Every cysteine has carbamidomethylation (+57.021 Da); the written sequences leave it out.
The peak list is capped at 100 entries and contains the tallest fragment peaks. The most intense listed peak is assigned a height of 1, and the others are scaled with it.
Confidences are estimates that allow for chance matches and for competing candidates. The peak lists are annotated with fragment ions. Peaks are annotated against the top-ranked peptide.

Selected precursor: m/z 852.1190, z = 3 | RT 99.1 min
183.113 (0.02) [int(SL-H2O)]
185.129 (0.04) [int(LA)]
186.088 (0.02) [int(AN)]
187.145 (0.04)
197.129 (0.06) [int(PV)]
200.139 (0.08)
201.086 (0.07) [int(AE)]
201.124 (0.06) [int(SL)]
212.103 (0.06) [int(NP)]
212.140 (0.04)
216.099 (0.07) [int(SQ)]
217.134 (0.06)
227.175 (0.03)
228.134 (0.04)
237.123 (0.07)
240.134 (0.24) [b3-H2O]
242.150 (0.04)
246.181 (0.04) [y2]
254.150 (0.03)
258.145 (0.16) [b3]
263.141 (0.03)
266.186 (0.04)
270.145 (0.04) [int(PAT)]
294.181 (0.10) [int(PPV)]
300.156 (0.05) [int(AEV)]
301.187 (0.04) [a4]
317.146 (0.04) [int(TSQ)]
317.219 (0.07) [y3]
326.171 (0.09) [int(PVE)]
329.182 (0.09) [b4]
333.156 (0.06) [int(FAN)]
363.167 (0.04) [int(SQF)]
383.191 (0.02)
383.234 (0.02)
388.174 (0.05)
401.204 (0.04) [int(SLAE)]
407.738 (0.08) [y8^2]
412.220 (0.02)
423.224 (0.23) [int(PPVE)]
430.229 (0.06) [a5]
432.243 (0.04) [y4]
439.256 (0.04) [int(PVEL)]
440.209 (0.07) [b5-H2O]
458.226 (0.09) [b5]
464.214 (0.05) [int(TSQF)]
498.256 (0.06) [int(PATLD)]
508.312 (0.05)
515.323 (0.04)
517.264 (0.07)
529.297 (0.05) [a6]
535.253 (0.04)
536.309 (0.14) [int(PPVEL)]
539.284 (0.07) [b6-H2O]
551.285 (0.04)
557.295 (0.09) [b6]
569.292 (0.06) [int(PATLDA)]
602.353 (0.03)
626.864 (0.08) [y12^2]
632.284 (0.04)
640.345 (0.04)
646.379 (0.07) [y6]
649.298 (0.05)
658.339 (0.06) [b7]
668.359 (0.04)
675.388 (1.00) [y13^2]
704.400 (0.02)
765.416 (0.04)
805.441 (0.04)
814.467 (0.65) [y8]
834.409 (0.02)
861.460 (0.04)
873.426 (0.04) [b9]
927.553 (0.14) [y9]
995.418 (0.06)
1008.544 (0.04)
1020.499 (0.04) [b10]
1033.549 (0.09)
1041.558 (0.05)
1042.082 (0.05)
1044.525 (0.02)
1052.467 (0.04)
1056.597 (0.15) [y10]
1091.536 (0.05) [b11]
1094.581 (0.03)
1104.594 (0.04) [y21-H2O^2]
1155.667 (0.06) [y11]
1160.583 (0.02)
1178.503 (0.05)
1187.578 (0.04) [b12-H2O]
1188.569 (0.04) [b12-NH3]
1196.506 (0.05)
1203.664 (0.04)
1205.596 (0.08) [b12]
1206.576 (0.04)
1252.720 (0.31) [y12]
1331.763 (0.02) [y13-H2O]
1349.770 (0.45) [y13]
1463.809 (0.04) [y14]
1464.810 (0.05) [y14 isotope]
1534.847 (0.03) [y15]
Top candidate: GSLAEVTSQFANPPVELPATLDAVK
Match confidence: near certain
Modified residues: none | Theoretical neutral mass: 2553.3326 Da | Mass error: +1.0 ppm | Share of listed intensity explained: 77% | Backbone bonds with an ion: 18 of 24 | Taxon: Myxococcus xanthus | Neutral mass: 2553.335 Da | Order not shown by the fragments: G1-L3, S8-Q9, P18-A19, T20-L21, V24-K25

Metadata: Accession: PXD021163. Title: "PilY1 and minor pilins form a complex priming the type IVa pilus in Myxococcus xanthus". Biological source: Myxococcus xanthus DK 1622. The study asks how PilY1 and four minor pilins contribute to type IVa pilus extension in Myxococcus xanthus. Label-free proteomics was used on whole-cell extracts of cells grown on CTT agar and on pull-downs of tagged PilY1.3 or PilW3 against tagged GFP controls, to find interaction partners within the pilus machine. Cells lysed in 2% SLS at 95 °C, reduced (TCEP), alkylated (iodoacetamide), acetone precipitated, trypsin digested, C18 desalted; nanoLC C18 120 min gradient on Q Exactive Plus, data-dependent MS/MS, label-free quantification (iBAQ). The sample: strain: DK1622 derivative. Proteolysis was carried out with trypsin.